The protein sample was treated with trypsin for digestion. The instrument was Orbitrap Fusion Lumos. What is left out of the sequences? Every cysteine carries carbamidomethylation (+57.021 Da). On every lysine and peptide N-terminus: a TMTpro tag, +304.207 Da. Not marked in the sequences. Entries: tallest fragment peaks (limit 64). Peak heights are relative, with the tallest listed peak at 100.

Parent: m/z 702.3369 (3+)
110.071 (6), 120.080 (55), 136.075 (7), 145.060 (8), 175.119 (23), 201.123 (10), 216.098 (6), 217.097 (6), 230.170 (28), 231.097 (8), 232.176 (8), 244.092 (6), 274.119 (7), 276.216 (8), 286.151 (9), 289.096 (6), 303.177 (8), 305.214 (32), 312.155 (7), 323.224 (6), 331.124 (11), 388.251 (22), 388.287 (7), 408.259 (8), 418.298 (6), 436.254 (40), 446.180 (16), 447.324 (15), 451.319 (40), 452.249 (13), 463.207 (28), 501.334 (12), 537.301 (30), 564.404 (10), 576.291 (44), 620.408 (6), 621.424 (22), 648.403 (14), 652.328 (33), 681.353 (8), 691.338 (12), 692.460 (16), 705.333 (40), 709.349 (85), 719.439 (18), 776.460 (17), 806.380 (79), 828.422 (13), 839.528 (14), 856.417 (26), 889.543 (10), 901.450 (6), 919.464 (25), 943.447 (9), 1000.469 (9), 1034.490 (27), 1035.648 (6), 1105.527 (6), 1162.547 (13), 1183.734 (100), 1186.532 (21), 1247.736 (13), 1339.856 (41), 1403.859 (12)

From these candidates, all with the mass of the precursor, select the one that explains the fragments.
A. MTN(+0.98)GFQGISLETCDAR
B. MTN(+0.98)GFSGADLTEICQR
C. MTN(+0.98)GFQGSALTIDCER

Answer: B
Tally of matched b and y ions: 6 for A, 18 for B and 6 for C.

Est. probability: 99%
Labelled peaks:
175.119: y1
303.177: y2
463.207: y3
576.291: y4
705.333: y5
806.380: y6
919.464: y7
1034.490: y8
1105.527: y9
1162.547: y10
436.254: b1
537.301: b2
652.328: b3
709.349: b4
856.417: b5
943.447: b6
1000.469: b7
1186.532: b9
286.151: y2-NH3
446.180: y3-NH3
901.450: y7-H2O
691.338: b4-H2O
408.259: a1
681.353: a4
828.422: a5
145.060: internal-SG
216.098: internal-SGA
231.097: internal-TE
244.092: internal-GAD
274.119: internal-IC
289.096: internal-CQ
331.124: internal-SGAD
120.080: immonium F
305.214: cleaved tag